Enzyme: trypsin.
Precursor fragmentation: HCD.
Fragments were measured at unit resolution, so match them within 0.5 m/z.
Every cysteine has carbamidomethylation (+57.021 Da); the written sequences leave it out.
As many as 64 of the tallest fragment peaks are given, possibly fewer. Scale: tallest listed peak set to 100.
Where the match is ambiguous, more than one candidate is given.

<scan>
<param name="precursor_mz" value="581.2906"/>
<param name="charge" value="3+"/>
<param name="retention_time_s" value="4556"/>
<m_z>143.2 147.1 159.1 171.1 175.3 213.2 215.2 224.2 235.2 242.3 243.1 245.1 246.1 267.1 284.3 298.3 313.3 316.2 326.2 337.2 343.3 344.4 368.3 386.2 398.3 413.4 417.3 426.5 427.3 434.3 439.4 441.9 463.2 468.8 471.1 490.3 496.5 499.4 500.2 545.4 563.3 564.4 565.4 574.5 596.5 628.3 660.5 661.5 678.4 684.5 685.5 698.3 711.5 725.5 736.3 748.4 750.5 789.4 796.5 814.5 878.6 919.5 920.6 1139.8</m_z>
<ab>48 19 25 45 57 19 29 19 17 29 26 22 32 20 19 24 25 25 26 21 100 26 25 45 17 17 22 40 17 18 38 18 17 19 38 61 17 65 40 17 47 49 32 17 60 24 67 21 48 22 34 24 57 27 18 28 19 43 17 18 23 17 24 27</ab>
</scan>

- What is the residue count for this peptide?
  The peptide has 15 residues.

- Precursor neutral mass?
  Evaluating 3 × (m/z − 1.00728) gives 1740.850 Da.

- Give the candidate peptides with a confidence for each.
  FTHLPDIEEGLM(ox)PAR
P(correct): 99%
Not ruled out: none

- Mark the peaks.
  175.3 y1 | 246.1 y2 | 326.2 y3-NH3 | 343.3 y3 | 368.3 b3-H2O | 386.2 b3 | 490.3 y4 | 499.4 b4 | 596.5 b5 | 660.5 y6 | 661.5 y6 isotope | 711.5 b6 | 789.4 y7 | 1139.8 b10

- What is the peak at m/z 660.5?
  The peak at m/z 660.5 is y6: the last 6 residues (GLMPAR), charge 1+.

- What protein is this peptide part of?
  NYN domain-containing protein (DR_1578, Q9RU18), residues 159 to 173.

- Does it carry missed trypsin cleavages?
  There are none.

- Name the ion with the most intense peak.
  Ion y3 is the peak at m/z 343.3: the last 3 residues (PAR), charge 1+.